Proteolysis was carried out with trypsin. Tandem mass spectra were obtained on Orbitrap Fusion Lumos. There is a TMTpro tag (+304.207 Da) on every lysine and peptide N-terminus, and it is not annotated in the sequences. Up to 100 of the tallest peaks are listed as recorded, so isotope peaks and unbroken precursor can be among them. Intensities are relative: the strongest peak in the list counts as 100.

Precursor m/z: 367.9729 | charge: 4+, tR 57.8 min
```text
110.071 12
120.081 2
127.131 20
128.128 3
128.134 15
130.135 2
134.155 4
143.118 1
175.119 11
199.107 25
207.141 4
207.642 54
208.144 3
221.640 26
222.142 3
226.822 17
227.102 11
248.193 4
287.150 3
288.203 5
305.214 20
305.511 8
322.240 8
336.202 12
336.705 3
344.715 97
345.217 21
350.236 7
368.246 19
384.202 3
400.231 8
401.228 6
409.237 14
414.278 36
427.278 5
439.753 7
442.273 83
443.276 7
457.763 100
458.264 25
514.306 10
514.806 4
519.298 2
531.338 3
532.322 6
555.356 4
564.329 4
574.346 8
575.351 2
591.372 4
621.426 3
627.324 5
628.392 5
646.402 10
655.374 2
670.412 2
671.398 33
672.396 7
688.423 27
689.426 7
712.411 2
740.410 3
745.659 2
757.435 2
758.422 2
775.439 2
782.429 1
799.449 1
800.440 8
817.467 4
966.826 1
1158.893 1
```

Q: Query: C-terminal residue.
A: Arginine, written R.

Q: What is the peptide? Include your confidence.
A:
1) HLPEPFRIR [0.99]

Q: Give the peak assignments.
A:
imm H: 110.071
imm F: 120.081
reporter ion: 127.131
reporter ion: 128.128
reporter ion: 128.134
reporter ion: 130.135
reporter ion: 134.155
y1: 175.119
int PE-CO: 199.107
b1^2: 221.640
b1^2 isotope: 222.142
int PE: 227.102
y2: 288.203
tag ion: 305.214
y7^3: 305.511
y5-NH3^2: 336.202
y5-NH3^2 isotope: 336.705
y5^2: 344.715
y5^2 isotope: 345.217
y6-H2O^2: 400.231
int PFR: 401.228
y6^2: 409.237
a1: 414.278
y3-NH3: 427.278
b5^2: 439.753
b1: 442.273
b1 isotope: 443.276
y7^2: 457.763
y7^2 isotope: 458.264
y8^2: 514.306
y8^2 isotope: 514.806
b2: 555.356
y4-NH3: 574.346
y4-NH3 isotope: 575.351
y4: 591.372
int PEPFR: 627.324
y5-NH3: 671.398
y5-NH3 isotope: 672.396
y5: 688.423
y5 isotope: 689.426
int PEPFRI: 740.410
y6-H2O: 799.449
y6-NH3: 800.440
y6: 817.467

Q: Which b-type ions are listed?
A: b1, b2 and b5.

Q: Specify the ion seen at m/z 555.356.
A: The ion at m/z 555.356 is b2, corresponding to the first 2 residues (HL), charge 1+.